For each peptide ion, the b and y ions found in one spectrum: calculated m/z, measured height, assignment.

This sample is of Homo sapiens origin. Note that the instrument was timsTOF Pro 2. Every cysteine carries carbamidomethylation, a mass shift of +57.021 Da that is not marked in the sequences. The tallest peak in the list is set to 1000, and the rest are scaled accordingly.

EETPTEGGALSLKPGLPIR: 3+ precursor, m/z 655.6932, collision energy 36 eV
- (259.092,333) "b2"
- (326.711,393) "y6++"
- (385.256,698) "y3"
- (390.758,1000) "y7++"
- (558.241,543) "b5"
- (582.877,683) "y11++"
- (611.388,421) "y12++"
- (639.898,560) "y13++"
- (652.414,865) "y6"
- (657.333,357) "b13++"
- (704.420,702) "y14++"
- (744.305,282) "b7"
- (754.943,675) "y15++"
- (780.509,623) "y7"
- (803.470,944) "y16++"
- (853.994,421) "y17++"
- (893.593,472) "y8"
- (980.625,742) "y9"
- (1278.789,40) "y13"
- (1467.733,40) "b15"

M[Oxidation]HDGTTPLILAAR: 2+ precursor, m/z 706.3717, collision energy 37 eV
- (285.102,615) "b2"
- (317.193,664) "y3"
- (400.129,1000) "b3"
- (430.277,505) "y4"
- (457.150,625) "b4"
- (543.361,101) "y5"
- (558.198,745) "b5"
- (659.245,486) "b6"
- (753.498,529) "y7"
- (854.546,539) "y8"
- (955.594,298) "y9"
- (1012.615,668) "y10"
- (1127.642,673) "y11"

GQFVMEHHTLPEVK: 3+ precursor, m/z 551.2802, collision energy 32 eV
- (246.181,508) "y2"
- (333.156,251) "b3"
- (375.224,226) "y3"
- (412.237,298) "y7++"
- (472.277,317) "y4"
- (480.767,146) "y8++"
- (545.288,339) "y9++"
- (563.265,247) "b5"
- (585.361,243) "y5"
- (610.808,385) "y10++"
- (660.342,337) "y11++"
- (686.408,331) "y6"
- (733.877,1000) "y12++"
- (753.364,175) "b13++"
- (823.467,580) "y7"
- (960.526,344) "y8"
- (1220.609,267) "y10"

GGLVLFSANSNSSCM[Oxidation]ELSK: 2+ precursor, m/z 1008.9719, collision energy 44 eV
- (440.287,1000) "b5"
- (476.271,599) "y4"
- (587.355,725) "b6"
- (1147.574,377) "b12"
- (1343.557,395) "y12"

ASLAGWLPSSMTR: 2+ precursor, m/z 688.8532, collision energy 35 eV
- (272.160,453) "b3"
- (400.219,1000) "b5"
- (581.271,398) "y5"
- (586.298,385) "b6"
- (678.324,996) "y6"
- (699.382,398) "b7"
- (791.408,504) "y7"
- (977.487,445) "y8"
- (1034.509,343) "y9"
- (1105.546,521) "y10"
- (1202.587,432) "b12"

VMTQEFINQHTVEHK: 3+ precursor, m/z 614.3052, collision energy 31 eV
- (284.172,389) "y2"
- (496.749,696) "y8++"
- (553.291,516) "y9++"
- (589.265,256) "b5"
- (613.330,212) "y5"
- (626.825,304) "y10++"
- (691.347,1000) "y11++"
- (750.389,171) "y6"
- (755.376,468) "y12++"
- (779.372,528) "b13++"
- (805.900,478) "y13++"
- (871.420,522) "y14++"
- (992.491,237) "y8"

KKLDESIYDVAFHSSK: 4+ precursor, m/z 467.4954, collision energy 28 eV
- (257.197,462) "b2"
- (303.156,435) "y5++"
- (338.674,336) "y6++"
- (458.236,443) "y4"
- (485.308,603) "b4"
- (605.304,359) "y5"
- (614.351,321) "b5"
- (676.341,1000) "y6"
- (701.383,347) "b6"
- (749.346,309) "y13++"
- (775.410,615) "y7"
- (814.467,508) "b7"
- (890.437,508) "y8"
- (1053.500,489) "y9"
- (1092.557,454) "b9"

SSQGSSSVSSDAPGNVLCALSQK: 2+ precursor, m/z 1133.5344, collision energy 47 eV
- (362.203,383) "y3"
- (534.215,428) "b6"
- (546.325,658) "y5"
- (621.247,475) "b7"
- (706.355,505) "y6"
- (720.316,413) "b8"
- (807.348,424) "b9"
- (819.439,714) "y7"
- (1009.407,551) "b11"
- (1032.551,388) "y9"
- (1080.444,367) "b12"
- (1186.625,1000) "y11"